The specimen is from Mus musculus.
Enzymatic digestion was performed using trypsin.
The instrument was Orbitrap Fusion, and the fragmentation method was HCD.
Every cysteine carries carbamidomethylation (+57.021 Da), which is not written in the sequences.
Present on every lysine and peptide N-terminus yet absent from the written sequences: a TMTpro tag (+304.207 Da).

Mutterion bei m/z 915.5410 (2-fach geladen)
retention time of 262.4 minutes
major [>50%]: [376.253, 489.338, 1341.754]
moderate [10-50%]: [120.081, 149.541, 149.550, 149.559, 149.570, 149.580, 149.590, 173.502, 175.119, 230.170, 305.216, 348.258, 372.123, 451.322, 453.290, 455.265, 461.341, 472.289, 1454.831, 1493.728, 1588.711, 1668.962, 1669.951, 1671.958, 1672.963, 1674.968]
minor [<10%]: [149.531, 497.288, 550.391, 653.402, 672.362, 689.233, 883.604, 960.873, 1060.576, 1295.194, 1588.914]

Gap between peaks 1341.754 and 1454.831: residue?
Spacing 113.077 -> leucine or isoleucine (L/I), residue mass 113.084.

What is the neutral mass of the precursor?
With 1.00728 as the proton mass, (m/z − 1.00728) × 2 = 1829.067 Da.

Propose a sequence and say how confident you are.
1) AIPLAIFQAEPTVR (prob. 99%)

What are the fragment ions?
[(1341.754, "y12"), (376.253, "b1"), (489.338, "b2"), (472.289, "y4"), (175.119, "y1"), (120.081, "immonium F"), (1454.831, "y13"), (305.216, "intact tag"), (455.265, "y4-17"), (348.258, "a1"), (461.341, "a2"), (1060.576, "y9"), (883.604, "b6"), (672.362, "y6")]

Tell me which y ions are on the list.
y1, y4, y6, y9, y12 and y13.

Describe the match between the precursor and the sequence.
Using the theoretical m/z of 915.5441, one obtains an error of -3.3 ppm.